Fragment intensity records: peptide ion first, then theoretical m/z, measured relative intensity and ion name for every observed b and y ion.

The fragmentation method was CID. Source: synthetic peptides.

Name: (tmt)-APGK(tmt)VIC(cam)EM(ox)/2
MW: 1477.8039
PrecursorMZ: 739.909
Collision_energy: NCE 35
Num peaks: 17
301.207 25 b1
406.773 5 b4 2+
455.126 3 y3
456.308 10 b5 2+
512.772 18 y6 2+
568.211 2 y4
589.809 21 y8 2+
592.865 25 b7 2+
657.386 100 b8 2+
667.279 8 y5
812.539 3 b4
911.608 6 b5
1024.537 10 y6
1081.558 1 y7
1178.611 36 y8
1184.723 2 b7
1313.765 2 b8

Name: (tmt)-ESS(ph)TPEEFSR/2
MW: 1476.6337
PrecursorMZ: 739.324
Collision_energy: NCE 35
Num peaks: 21
262.151 6 y2
359.213 33 b1
382.682 1 y6 2+
409.219 30 y3
433.206 3 y7 2+
446.245 17 b2
516.705 24 y8 2+
538.262 48 y4
560.221 3 y9 2+
613.243 9 b3
667.305 24 y5
714.291 21 b4
764.357 92 y6
811.344 4 b5
865.405 100 y7
940.386 22 b6
1032.403 8 y8
1069.429 18 b7
1119.435 13 y9
1216.497 6 b8
1303.529 11 b9

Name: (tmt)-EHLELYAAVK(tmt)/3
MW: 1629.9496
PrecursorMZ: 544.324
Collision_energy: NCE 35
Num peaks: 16
248.639 2 b2 2+
369.703 14 b4 2+
376.276 62 y1
390.744 3 y5 2+
426.245 46 b5 2+
447.287 2 y6 2+
475.344 49 y2
496.272 2 b2
507.777 100 b6 2+
578.814 80 b8 2+
609.356 3 b3
617.418 23 y4
628.348 49 b9 2+
738.398 7 b4
780.482 7 y5
851.482 7 b5

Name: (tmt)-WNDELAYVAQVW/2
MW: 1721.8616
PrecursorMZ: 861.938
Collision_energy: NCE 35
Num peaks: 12
304.166 14 y2
503.261 43 y4
602.330 43 y5
645.319 29 b3
765.393 43 y6
774.362 14 b4
836.430 14 y7
958.483 86 b6
1121.547 100 b7
1220.615 100 b8
1291.652 43 b9
1419.711 43 b10

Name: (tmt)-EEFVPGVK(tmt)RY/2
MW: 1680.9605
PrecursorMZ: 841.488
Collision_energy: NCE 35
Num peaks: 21
338.182 1 y2
359.213 12 b1
474.795 6 y6 2+
488.255 30 b2
524.329 2 y7 2+
597.863 12 y8 2+
635.324 55 b3
662.385 25 y9 2+
672.900 5 b8 2+
695.440 4 y3
734.392 57 b4
750.951 33 b9 2+
794.509 2 y4
851.530 3 y5
888.466 3 b6
948.583 100 y6
987.535 3 b7
1047.651 15 y7
1194.720 22 y8
1323.762 14 y9
1344.793 3 b8

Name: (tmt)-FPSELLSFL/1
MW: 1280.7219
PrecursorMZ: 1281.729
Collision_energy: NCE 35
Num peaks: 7
690.366 2 b4
803.450 5 b5
808.445 3 y7
905.498 2 y8
916.534 5 b6
1003.566 5 b7
1150.635 100 b8

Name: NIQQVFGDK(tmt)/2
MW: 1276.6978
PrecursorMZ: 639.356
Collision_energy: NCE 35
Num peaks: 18
228.134 4 b2
356.193 10 b3
376.276 41 y1
397.734 3 y5 2+
461.763 2 y6 2+
484.251 16 b4
491.303 14 y2
525.793 46 y7 2+
548.324 57 y3
582.335 9 y8 2+
583.320 66 b5
695.393 100 y4
730.388 21 b6
787.410 11 b7
794.461 27 y5
902.437 15 b8
922.520 23 y6
1050.578 9 y7

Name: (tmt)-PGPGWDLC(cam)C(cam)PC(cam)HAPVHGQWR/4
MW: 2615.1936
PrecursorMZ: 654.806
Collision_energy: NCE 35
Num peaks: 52
245.132 1 y3 2+
273.643 4 y4 2+
317.503 2 y8 3+
327.223 2 b1
342.172 16 y5 2+
361.198 5 y2
384.244 17 b2
391.706 2 y6 2+
416.533 5 y10 3+
440.233 8 y7 2+
448.884 18 y11 3+
475.751 10 y8 2+
481.297 4 b3
489.257 16 y3
502.228 20 y12 3+
538.319 36 b4
544.281 19 y9 2+
546.278 36 y4
593.266 49 y14 3+
624.296 54 y10 2+
631.608 25 y15 3+
672.823 93 y11 2+
683.337 19 y5
690.981 17 b16 3+
693.635 8 y16 3+
709.989 17 b17 3+
712.642 10 y17 3+
724.398 40 b5
744.993 18 y18 3+
752.838 89 y12 2+
764.000 6 y19 3+
782.406 11 y6
814.701 20 b19 3+
832.853 100 y13 2+
833.860 57 b12 2+
839.425 81 b6
869.378 18 b13 2+
879.458 35 y7
889.395 35 y14 2+
917.905 4 b14 2+
946.909 25 y15 2+
950.495 13 y8
952.509 31 b7
967.439 20 b15 2+
1035.969 1 b16 2+
1039.948 1 y16 2+
1064.479 1 b17 2+
1068.459 1 y17 2+
1087.554 7 y9
1112.540 7 b8
1272.570 2 b9
1344.638 1 y11

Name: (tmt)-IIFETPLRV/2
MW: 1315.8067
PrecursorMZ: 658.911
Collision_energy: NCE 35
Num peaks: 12
343.254 42 b1
456.338 29 b2
484.324 8 y4
585.372 88 y5
600.371 67 b8 2+
603.407 17 b3
714.414 8 y6
732.449 100 b4
833.497 46 b5
861.483 42 y7
974.567 75 y8
1043.634 12 b7

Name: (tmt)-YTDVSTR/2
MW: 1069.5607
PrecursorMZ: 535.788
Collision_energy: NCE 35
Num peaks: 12
175.119 5 y1
276.167 1 y2
363.199 3 y3
393.234 6 b1
462.267 94 y4
494.281 5 b2
577.294 3 y5
609.308 100 b3
678.342 7 y6
708.377 9 b4
795.409 11 b5
896.456 8 b6

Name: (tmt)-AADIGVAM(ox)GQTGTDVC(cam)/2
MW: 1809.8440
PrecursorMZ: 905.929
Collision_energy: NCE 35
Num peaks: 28
278.117 3 y2
301.207 3 b1
372.244 8 b2
393.144 13 y3
487.271 24 b3
494.192 1 y4
551.213 8 y5
600.355 35 b4
652.261 27 y6
657.377 13 b5
756.445 77 b6
780.319 8 y7
827.482 100 b7
837.341 27 y8
974.518 25 b8
984.376 15 y9
1031.539 8 b9
1055.413 23 y10
1154.482 3 y11
1159.598 36 b10
1211.503 13 y12
1260.646 15 b11
1317.667 4 b12
1324.587 1 y13
1418.715 5 b13
1439.614 1 y14
1533.742 4 b14
1632.810 3 b15